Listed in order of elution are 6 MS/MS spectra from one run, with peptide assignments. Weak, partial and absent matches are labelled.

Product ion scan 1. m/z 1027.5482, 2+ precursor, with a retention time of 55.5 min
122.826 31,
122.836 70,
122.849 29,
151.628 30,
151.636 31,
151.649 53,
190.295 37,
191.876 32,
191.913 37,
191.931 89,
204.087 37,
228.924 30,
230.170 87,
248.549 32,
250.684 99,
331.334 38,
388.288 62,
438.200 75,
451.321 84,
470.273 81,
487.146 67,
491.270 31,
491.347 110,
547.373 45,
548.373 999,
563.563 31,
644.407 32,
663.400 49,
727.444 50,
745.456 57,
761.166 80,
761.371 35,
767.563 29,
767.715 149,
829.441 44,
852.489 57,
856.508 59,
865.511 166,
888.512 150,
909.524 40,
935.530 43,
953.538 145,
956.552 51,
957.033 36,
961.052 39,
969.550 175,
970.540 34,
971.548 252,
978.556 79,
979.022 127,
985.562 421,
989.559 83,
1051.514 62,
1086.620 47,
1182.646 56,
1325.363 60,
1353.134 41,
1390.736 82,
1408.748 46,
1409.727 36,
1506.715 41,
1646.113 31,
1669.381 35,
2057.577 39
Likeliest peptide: [Acetyl]-TT[Phospho]PNK[TMTpro]TPPGADPK[TMTpro] (80%) / [Acetyl]-T[Phospho]TPNK[TMTpro]TPPGADPK[TMTpro] (20%)
The site of the modification is ambiguous.
Identified fragments under the best match: 548.373 y2, 985.562 y7, 971.548 b6-98, 865.511 y11^2, 888.512 y6, 451.321 y1, 978.556 precursor-98^2, 438.200 b4-98, 1051.514 b6-18, 856.508 y11-18^2, 745.456 int PNK[TMTpro]T, 663.400 y3, 1086.620 y8, 1408.748 b11-98, 1506.715 b11, 644.407 int PNK[TMTpro]

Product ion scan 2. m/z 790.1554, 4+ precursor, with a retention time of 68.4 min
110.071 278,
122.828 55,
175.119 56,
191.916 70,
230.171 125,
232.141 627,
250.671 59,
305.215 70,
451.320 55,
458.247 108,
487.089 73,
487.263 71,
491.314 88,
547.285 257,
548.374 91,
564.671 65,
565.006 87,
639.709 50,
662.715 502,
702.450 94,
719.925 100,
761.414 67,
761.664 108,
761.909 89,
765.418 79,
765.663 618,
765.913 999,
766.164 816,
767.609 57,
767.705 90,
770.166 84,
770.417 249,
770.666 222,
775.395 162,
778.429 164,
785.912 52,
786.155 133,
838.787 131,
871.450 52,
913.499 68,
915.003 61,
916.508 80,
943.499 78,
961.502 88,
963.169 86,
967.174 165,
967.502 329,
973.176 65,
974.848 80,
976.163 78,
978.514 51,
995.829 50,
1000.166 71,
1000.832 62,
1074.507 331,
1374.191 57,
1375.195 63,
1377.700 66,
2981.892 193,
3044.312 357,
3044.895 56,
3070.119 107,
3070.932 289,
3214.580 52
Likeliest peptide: [TMTpro]-TK[TMTpro]TEQELPRPQS[Phospho]PSDLDSLDGR (80%) / [TMTpro]-T[Phospho]K[TMTpro]TEQELPRPQSPSDLDSLDGR (5%)
The site of the modification is ambiguous.
Identified fragments under the best match: 765.913 precursor-98^4+i, 766.164 precursor-98^4+2i, 232.141 y2, 765.663 precursor-98^4, 1074.507 y10, 547.285 y5, 775.395 y7, 719.925 b7^2, 565.006 b9^3+i, 976.163 b20^3, 305.215 intact tag, 564.671 b9^3, 175.119 y1, 639.709 b11^3

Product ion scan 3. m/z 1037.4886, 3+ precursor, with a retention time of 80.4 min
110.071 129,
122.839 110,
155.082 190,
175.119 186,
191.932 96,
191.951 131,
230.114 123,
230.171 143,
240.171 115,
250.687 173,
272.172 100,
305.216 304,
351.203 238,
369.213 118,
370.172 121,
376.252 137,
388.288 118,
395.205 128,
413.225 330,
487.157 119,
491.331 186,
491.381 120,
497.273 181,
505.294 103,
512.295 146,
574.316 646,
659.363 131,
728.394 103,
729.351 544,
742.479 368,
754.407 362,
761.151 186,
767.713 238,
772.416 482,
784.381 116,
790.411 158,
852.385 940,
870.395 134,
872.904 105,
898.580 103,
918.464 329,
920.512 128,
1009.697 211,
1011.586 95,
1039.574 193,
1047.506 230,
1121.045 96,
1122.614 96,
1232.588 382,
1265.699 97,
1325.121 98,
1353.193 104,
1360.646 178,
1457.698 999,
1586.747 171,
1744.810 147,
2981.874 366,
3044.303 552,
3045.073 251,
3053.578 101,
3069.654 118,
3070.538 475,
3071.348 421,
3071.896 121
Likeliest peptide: [TMTpro]-AES[Phospho]PTPGLTQGTEPGAGQEGAMFVHTR (99%)
Identified fragments: 1457.698 y14, 852.385 b5-18, 574.316 b3-98, 729.351 y14^2, 772.416 b5-98, 1232.588 y11, 413.225 y3, 918.464 y8, 305.216 intact tag, 1047.506 y9, 1039.574 b8-98, 155.082 int PG, 175.119 y1, 497.273 int PGLTQ, 1360.646 y13, 1586.747 y15, 790.411 y6, 1744.810 y17, 512.295 y4, 376.252 b1, 870.395 b5, 659.363 y5, 110.071 imm(H), 230.114 int TQ, 369.213 int TPGL, 872.904 y17^2, 505.294 b2, 1121.045 y22^2

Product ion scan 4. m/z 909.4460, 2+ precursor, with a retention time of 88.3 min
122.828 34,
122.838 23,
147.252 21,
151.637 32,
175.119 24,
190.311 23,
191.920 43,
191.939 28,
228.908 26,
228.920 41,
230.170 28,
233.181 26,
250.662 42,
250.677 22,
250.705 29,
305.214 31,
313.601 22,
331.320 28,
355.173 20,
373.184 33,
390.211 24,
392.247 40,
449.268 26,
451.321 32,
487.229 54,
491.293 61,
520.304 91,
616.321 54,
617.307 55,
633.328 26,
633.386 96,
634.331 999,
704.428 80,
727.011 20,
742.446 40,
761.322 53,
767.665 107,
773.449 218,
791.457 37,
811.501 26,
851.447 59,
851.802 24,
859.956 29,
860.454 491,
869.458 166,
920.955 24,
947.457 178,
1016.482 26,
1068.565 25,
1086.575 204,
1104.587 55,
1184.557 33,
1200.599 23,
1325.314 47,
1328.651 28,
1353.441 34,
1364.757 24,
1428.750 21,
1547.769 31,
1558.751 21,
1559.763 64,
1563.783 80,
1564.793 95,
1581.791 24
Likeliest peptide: [TMTpro]-SGALAS[Phospho]PTDPFQSR (98%)
Identified fragments: 634.331 y5, 860.454 precursor-98^2, 773.449 b6-98, 1086.575 b9-98, 947.457 y8, 633.386 b4, 520.304 b3, 704.428 b5, 617.307 y5-17, 616.321 y5-18, 392.247 b1, 373.184 y3-17, 1184.557 b9, 305.214 intact tag, 1328.651 y13-98, 449.268 b2, 1016.482 y9-98, 175.119 y1, 390.211 y3, 1200.599 y11-98

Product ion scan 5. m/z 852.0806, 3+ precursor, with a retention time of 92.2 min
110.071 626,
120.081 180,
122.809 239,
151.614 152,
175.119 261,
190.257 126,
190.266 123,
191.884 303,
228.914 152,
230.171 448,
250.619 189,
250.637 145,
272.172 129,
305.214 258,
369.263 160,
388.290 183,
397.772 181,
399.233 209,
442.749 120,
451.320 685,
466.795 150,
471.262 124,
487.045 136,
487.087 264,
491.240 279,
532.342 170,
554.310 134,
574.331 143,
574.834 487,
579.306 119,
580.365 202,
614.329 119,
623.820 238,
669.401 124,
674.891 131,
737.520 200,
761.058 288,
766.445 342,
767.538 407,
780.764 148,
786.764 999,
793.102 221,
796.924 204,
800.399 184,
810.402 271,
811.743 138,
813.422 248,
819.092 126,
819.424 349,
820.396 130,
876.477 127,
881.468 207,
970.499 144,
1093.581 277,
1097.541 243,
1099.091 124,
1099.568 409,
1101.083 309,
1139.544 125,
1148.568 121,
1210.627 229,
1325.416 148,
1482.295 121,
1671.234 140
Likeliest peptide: [TMTpro]-K[TMTpro]GSS[Phospho]T[Phospho]DISEDWEK[TMTpro] (40%) / [TMTpro]-K[TMTpro]GS[Phospho]S[Phospho]TDISEDWEK[TMTpro] (40%) / [TMTpro]-K[TMTpro]GS[Phospho]ST[Phospho]DISEDWEK[TMTpro] (20%)
The site of the modification is ambiguous.
Identified fragments under the best match: 451.320 y1, 819.424 precursor-98^3, 766.445 y3, 305.214 intact tag, 1097.541 y6, 623.820 b6-98^2, 1210.627 y7, 881.468 y4, 580.365 y2, 737.520 b1, 397.772 b2^2, 369.263 b1^2

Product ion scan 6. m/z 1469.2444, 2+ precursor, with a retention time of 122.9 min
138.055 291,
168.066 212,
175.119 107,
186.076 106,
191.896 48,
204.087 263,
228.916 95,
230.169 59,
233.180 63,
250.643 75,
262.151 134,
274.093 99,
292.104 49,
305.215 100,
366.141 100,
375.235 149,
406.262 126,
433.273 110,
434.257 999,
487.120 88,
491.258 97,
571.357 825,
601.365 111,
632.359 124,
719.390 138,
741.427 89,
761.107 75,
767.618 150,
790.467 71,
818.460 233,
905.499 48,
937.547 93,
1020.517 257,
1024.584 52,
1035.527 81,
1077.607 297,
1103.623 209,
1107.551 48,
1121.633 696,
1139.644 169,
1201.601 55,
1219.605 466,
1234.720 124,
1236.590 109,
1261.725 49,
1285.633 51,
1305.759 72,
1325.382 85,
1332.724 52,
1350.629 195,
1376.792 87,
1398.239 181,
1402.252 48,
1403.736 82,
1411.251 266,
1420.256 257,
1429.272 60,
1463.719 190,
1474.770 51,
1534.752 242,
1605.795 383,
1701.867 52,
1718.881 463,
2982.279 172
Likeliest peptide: [TMTpro]-EPTSVSDSENIAAIPSPVTS[Phospho]PVLSR (95%) / [TMTpro]-EPTSVSDSENIAAIPSPVT[Phospho]SPVLSR (5%)
The site of the modification is ambiguous.
Identified fragments under the best match: 434.257 b1, 571.357 y5, 1121.633 y11-98, 1219.605 y11, 1718.881 b14, 1605.795 b13, 1020.517 b7, 1420.256 precursor-98^2, 1534.752 b12, 818.460 b5, 1350.629 b10, 1463.719 b11, 375.235 y3, 719.390 b4, 262.151 y2, 406.262 a1, 632.359 b3, 1234.720 y12-98, 1236.590 b9, 175.119 y1, 305.215 intact tag, 937.547 y9-98, 741.427 y7-98, 1376.792 y14-98, 1403.736 y13, 1035.527 y9, 1305.759 y13-98, 790.467 a5, 1201.601 y11-18, 1024.584 y10-98, 1474.770 y14, 1107.551 b8, 905.499 b6

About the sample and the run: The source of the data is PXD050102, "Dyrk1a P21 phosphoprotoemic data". This one is from Mus musculus. Peptides were generated by digestion with trypsin. Fragmentation by HCD; spectra measured on Orbitrap Fusion.